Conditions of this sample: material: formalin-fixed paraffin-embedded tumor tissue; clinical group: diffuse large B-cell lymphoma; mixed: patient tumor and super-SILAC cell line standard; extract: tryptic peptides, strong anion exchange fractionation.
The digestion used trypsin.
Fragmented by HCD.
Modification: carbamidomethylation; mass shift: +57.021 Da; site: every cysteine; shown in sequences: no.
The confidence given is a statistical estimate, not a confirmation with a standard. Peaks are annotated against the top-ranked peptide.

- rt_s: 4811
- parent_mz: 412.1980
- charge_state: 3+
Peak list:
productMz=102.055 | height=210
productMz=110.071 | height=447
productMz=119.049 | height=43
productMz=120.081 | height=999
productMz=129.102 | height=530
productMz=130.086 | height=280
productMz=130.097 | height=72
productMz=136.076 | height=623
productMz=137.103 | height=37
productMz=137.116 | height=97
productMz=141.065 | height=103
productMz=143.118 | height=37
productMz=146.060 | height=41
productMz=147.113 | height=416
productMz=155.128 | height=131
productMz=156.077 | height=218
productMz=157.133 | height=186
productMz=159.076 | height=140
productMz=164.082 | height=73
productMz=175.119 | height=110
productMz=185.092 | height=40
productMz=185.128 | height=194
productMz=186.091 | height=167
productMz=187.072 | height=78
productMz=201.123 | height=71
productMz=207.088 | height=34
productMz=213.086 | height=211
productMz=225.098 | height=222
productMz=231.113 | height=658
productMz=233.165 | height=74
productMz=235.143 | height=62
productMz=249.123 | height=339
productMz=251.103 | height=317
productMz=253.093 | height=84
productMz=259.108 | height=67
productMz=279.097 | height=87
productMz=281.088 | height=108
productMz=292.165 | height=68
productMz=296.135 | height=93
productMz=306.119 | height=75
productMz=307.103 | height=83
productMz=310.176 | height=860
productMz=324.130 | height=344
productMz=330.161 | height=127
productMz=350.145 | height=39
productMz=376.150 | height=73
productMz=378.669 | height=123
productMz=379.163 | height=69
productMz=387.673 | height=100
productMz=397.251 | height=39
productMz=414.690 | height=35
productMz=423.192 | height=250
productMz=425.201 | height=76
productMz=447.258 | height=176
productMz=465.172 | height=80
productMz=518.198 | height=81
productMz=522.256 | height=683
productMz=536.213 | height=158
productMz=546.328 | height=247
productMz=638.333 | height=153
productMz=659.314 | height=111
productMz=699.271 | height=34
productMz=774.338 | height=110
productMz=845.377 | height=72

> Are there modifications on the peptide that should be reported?
Yes, deamidation on N5.

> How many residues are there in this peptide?
It contains 10 residues.

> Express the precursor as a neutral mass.
Using (m/z − 1.00728) × 3, the mass is 1233.572 Da.

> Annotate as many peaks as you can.
147.113 y1; 310.176 y2; 425.201 y3; 522.256 y4; 659.314 y5; 330.161 y5(2+); 774.338 y6; 387.673 y6(2+); 845.377 y7; 423.192 y7(2+); 129.102 y1-18; 130.086 y1-17; 292.165 y2-18; 378.669 y6-18(2+); 379.163 y6-17(2+); 259.108 b2-18; 102.055 a1; 249.123 a2; 157.133 internal-IA-28; 159.076 internal-AN[+0.9840]-28; 185.092 internal-PD-28; 185.128 internal-IA; 187.072 internal-AN[+0.9840]; 213.086 internal-PD; 225.098 internal-N[+0.9840]H-28; 251.103 internal-DY-28; 253.093 internal-N[+0.9840]H; 279.097 internal-DY; 324.130 internal-AN[+0.9840]H; 350.145 internal-N[+0.9840]HP; 376.150 internal-PDY; 465.172 internal-N[+0.9840]HPD; 110.071 Imm-H; 120.081 Imm-F; 136.076 Imm-Y

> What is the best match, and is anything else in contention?
EFIAN[+0.9840]HPDYK 0.99

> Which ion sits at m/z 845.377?
The peak at m/z 845.377 comes from y7, that is, the last 7 residues (ANHPDYK), charge 1+.

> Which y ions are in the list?
y1, y2, y3, y4, y5, y6 and y7.

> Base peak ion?
The peak at m/z 120.081 is assigned to Imm-F, which represents the immonium ion of phenylalanine.